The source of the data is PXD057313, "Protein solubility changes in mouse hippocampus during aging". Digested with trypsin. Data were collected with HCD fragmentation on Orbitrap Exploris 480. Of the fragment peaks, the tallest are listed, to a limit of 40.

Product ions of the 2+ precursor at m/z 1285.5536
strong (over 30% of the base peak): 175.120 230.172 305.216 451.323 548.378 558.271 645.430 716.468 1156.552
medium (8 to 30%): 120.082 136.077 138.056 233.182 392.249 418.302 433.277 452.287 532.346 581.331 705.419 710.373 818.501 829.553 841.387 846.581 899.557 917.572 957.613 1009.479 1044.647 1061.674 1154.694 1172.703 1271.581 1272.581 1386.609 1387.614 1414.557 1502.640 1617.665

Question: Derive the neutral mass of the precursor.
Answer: Computed: 2569.093 Da. Method: (m/z − 1.00728) × 2.

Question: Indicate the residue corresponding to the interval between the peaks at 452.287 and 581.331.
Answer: The match is glutamate (E): gap 129.044, residue mass 129.043.

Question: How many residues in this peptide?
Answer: Peptide length = 19 residues.

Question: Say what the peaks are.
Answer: imm. F at 120.082; imm. Y at 136.077; y1+ at 175.120; cleaved tag at 305.216; b1+ at 452.287; y4+ at 558.271; b2+ at 581.331; b3+ at 710.373; y7+ at 841.387; y9+ at 1009.479; y10+ at 1156.552; y11+ at 1271.581; y11+ M+1 at 1272.581; y12+ at 1386.609; y12+ M+1 at 1387.614; b9+ at 1414.557

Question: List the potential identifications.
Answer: [TMTpro]-FEEEDDDDDFPAPADGYYR - secure

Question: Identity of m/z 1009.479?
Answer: Ion: y9+. m/z: 1009.479. Corresponds to the last 9 residues (PAPADGYYR), charge 1+.

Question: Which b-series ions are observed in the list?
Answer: b1, b2, b3 and b9.